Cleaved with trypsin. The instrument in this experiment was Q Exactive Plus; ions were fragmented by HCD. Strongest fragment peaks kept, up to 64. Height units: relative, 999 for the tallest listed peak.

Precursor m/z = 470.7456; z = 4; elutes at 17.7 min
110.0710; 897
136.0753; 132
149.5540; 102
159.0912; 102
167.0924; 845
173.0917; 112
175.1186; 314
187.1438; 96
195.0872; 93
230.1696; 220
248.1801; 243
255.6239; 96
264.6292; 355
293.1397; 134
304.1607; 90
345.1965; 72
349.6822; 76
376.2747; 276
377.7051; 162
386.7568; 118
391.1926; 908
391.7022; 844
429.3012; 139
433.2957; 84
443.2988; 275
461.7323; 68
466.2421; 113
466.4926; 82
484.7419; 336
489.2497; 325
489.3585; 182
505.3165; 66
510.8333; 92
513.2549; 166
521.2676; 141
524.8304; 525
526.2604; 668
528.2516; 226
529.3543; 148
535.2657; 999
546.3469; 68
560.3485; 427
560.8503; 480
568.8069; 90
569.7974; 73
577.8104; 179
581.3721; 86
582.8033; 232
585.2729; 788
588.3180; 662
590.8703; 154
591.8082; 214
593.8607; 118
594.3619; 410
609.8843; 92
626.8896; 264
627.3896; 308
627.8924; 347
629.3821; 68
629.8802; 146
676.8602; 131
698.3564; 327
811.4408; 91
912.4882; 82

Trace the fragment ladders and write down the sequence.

The precursor, m/z 470.7456 with charge state 4+, has neutral mass 1878.953 Da.

Series: y; read from: C-terminus; start: water plus a proton (19.018):
y1 175.1186: +156.1008 = R
y2 304.1607: +129.0421 = E
y3 391.1926: +87.0319 = S
y4 528.2516: +137.0590 = H
y5 585.2729: +57.0213 = G
y6 698.3564: +113.0835 = L/I
y7 811.4408: +113.0844 = L/I
y8 912.4882: +101.0474 = T
Difference between MH+ and the last y ion: 967.47 = a gap, not read here

Here is the b series, read from the N-terminus and starting from a proton (1.007):
b1 345.1965: +344.1892 = D with the terminal +229.16
b3 489.2497: +144.0532 = possibly G + S (order not shown)
b4 588.3180: +99.0683 = V

Across the two ladders, b 588.3180 to the complement of y 912.4882: 380.16 = a gap, not read here

Putting the steps together: (tmt)-D{144.0532}V{380.16}TLLGHSER. This is not a full sequence. L stands for leucine or isoleucine, which have the same mass.

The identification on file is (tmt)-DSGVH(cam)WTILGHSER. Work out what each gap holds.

Gap 144.0532 -> SG (144.053)
Gap 380.16 -> H(cam)W (380.160)
Peptide mass: 1878.954 Da (calculated).

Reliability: high, 90%
Fragment ions: {"175.1186": "y1", "304.1607": "y2", "391.1926": "y3", "528.2516": "y4", "264.6292": "y4++", "585.2729": "y5", "293.1397": "y5++", "698.3564": "y6", "349.6822": "y6++", "811.4408": "y7", "912.4882": "y8", "345.1965": "b1", "489.2497": "b3", "588.3180": "b4", "391.7022": "b5++", "484.7419": "b6++", "535.2657": "b7++", "591.8082": "b8++", "676.8602": "b10++", "255.6239": "y4-H2O++", "526.2604": "b7-H2O++", "582.8033": "b8-H2O++", "466.2421": "p-H2O++++", "466.4926": "p-NH3++++", "167.0924": "GH-CO internal", "195.0872": "GH internal", "110.0710": "imm H", "159.0912": "imm W", "230.1696": "whole tag"}